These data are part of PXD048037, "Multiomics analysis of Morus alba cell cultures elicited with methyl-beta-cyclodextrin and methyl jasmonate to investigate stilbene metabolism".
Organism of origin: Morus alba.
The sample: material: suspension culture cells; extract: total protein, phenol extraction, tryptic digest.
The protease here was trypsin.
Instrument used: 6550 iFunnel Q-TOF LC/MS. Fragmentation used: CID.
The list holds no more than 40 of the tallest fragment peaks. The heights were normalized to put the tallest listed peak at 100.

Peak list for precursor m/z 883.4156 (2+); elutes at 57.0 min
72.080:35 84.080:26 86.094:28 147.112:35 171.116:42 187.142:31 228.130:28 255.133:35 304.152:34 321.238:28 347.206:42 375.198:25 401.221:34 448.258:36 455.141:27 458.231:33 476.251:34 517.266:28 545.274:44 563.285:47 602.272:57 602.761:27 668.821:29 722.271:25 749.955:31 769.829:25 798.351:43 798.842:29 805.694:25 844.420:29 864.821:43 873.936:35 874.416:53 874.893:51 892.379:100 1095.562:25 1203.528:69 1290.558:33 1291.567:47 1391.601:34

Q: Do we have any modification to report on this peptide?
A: Yep: carbamidomethylation on C16.

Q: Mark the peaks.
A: y1 = 147.112, y6 = 722.271, y8 = 892.379, y11 = 1203.528, y11++ = 602.272, y12 = 1290.558, y13 = 1391.601, y14++ = 769.829, y15++ = 798.351, b2 = 171.116, b3 = 228.130, b4 = 375.198, b5 = 476.251, b6 = 563.285, b9 = 874.416, b5-H2O = 458.231, b6-H2O = 545.274, a4 = 347.206, precursor-NH3++ = 874.893, imm(V) = 72.080, imm(K-NH3) = 84.080, imm(L/I) = 86.094, y12 iso1 = 1291.567

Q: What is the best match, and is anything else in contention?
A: GIGFTSPDVGLDADNC(cam)K
Posterior probability: 90%

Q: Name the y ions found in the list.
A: y1, y6, y8, y11, y12, y13, y14 and y15.